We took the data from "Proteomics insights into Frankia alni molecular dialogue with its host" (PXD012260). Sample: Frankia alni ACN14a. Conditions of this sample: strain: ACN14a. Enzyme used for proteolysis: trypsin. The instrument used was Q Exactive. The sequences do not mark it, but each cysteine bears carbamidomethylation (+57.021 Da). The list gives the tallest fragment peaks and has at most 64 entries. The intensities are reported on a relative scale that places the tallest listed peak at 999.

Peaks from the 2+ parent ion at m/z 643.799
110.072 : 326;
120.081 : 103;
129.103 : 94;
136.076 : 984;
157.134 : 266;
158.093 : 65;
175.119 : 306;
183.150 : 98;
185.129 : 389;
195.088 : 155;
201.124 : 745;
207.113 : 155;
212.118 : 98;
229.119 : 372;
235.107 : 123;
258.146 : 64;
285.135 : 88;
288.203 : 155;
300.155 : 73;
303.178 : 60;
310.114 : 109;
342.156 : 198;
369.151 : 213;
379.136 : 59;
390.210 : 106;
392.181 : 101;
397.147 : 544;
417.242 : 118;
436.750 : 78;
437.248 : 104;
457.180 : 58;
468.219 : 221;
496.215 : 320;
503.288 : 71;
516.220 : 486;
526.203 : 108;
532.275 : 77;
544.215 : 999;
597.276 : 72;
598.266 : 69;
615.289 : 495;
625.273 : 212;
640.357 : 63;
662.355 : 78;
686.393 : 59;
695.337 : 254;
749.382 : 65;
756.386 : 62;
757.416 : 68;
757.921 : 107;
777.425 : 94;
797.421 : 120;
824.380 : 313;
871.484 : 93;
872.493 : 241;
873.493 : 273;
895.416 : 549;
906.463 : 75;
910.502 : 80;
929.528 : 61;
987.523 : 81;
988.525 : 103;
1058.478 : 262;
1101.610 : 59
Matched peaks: y1 = 175.12, y2 = 288.20, y3 = 417.24, y4 = 532.28, y5 = 695.34, y6 = 824.38, y7 = 895.42, y8 = 1058.48, b2 = 229.12, b3 = 392.18, y1-NH3 = 158.09, a2 = 201.12, Imm-Y = 136.08
Potential peptides:
1) DLYAEYDELR	99%
Elemental formula: C57H83N13O21; Calculated mass: 1285.5826 Da; Bond coverage: 8 of 9; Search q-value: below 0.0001; Protein: ABC transporter ATP-binding protein putative membrane protein (FRAAL1896, Q0RPI5); Residues: 362-371; Organism: Frankia alni; Order not fixed by the main ion series: D1-L2